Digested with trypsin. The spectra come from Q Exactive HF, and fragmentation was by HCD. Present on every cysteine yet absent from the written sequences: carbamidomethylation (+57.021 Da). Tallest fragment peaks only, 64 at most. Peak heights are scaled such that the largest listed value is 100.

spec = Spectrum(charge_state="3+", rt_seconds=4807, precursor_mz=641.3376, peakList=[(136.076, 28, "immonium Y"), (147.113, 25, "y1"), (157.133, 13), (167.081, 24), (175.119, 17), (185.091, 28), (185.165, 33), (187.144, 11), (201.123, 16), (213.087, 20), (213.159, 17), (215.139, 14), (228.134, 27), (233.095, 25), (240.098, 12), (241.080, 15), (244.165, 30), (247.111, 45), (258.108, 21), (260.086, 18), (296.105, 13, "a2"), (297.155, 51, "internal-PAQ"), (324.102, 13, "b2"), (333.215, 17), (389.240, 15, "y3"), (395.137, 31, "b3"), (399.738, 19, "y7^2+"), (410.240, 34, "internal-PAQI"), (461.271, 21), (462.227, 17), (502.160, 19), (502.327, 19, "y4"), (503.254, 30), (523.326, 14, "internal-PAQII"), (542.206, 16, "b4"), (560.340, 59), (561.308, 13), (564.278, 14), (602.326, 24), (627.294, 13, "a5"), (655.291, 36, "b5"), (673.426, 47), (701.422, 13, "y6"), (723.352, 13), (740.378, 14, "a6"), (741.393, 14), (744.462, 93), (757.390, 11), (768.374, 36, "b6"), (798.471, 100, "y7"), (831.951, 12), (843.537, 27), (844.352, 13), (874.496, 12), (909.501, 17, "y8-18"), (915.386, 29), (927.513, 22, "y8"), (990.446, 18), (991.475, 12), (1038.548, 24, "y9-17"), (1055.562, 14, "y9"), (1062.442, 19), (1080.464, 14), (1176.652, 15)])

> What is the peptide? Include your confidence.
CYAFLLVQEPAQIIEK (prob. 90%)
Probably mixed in: EMSGDVKDAFVAIVQSVK/3 at m/z 641.67, with y3 333.22, y4 461.27, y5 560.34, y6 673.43, y7 744.46, b10 1080.46